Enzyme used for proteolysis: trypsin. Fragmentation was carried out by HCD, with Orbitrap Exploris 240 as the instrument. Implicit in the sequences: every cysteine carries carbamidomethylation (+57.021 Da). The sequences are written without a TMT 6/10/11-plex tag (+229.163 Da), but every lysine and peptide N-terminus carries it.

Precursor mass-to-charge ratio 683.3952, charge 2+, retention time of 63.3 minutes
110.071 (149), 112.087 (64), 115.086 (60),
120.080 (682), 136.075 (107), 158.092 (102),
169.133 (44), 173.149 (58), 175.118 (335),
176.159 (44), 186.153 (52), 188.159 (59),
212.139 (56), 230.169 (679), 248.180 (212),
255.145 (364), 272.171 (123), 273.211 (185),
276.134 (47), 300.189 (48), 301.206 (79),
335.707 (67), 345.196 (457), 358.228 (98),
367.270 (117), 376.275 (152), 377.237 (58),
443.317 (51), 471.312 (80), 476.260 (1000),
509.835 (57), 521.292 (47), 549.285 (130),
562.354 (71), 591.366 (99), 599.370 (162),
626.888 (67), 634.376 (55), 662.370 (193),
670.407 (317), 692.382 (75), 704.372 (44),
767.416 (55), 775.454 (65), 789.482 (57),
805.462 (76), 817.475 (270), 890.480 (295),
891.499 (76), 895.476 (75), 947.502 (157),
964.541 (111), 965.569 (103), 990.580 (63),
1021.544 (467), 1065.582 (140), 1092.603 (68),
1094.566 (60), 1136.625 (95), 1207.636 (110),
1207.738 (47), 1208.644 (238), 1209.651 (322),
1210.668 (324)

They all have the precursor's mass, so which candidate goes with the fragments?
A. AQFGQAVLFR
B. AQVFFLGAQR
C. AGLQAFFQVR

C, which is AGLQAFFQVR.

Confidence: confident, 99%
Explained peaks: imm(F) 120.08 | whole tag 230.17 | y1 175.12 | b5 670.41 | b6 817.48 | a1 273.21 | b4 599.37 | y9 1065.58 | b7 964.54 | y1-NH3 158.09 | b2 358.23 | b3 471.31 | b1 301.21 | y7 895.48 | b8 1092.60 | imm(R-NH3) 112.09 | a6 789.48 | y6 767.42 | a3 443.32